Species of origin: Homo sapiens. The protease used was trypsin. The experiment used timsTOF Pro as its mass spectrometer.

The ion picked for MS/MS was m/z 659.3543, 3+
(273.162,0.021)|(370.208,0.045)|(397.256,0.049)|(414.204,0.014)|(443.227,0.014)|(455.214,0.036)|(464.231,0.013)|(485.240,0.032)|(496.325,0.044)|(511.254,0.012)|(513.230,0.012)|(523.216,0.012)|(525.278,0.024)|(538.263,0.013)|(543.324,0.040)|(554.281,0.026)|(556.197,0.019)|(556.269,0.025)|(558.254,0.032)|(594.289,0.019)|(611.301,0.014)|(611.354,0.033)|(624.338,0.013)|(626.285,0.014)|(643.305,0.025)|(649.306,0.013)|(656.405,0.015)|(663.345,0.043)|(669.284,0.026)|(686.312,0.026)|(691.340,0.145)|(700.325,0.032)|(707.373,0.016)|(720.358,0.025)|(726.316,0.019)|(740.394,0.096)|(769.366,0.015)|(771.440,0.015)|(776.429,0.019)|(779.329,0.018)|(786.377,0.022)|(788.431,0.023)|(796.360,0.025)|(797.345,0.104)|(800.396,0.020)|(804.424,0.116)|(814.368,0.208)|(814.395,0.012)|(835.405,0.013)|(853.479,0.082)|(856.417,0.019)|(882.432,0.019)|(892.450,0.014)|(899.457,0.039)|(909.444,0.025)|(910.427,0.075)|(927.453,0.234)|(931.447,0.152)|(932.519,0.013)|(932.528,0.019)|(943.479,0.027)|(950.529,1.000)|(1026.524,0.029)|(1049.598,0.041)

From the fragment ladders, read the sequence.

Precursor m/z = 659.3543, charge = 3+, neutral mass = 1975.041 Da.

y ions: C-terminus first, starting mass water plus a proton (19.018):
y(n) 397.256: +378.238 = residues left unassigned
y(n) 496.325: +99.069 = V
y(n) 611.354: +115.029 = D
y(n) 740.394: +129.040 = E
y(n) 853.479: +113.085 = L/I
y(n) 950.529: +97.050 = P
y(n) 1049.598: +99.069 = V
Intact peptide (MH+) less the final y ion: 926.45 = residues left unassigned

b series, read from the N-terminus, beginning at a proton (1.007):
b(n) 370.208: +369.201 = residues left unassigned
b(n) 485.240: +115.032 = D
b(n) 556.269: +71.029 = A
b(n) 643.305: +87.036 = S
b(n) 700.325: +57.020 = G
b(n) 814.368: +114.043 = N
b(n) 927.453: +113.085 = L/I
b(n) 1026.524: +99.071 = V

Putting the steps together: [369.201 Da]DASGNLVPLEDV[378.238 Da]. This is not a full sequence. Each L may be isoleucine.

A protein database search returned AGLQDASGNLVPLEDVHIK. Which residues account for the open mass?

Gap 369.201 -> AGLQ (369.201)
Gap 378.238 -> HIK (378.238)
Its calculated mass is 1975.037 Da, and the precursor gives 1975.041.

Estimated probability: 99%
Peak annotations:
- 950.53: y8
- 927.45: b10
- 814.37: b9
- 691.34: int(PLEDVH)
- 797.35: b9-NH3
- 740.39: y6
- 853.48: y7
- 910.43: b10-NH3
- 397.26: y3
- 370.21: b4
- 496.33: y4
- 1049.60: y9
- 899.46: a10
- 455.21: int(PLED)
- 611.35: y5
- 700.33: b8
- 485.24: b5
- 1026.52: b11
- 554.28: int(PLEDV)
- 909.44: b10-H2O
- 796.36: b9-H2O
- 643.31: b7
- 556.27: b6
- 786.38: a9
- 932.52: y8-H2O
- 538.26: b6-H2O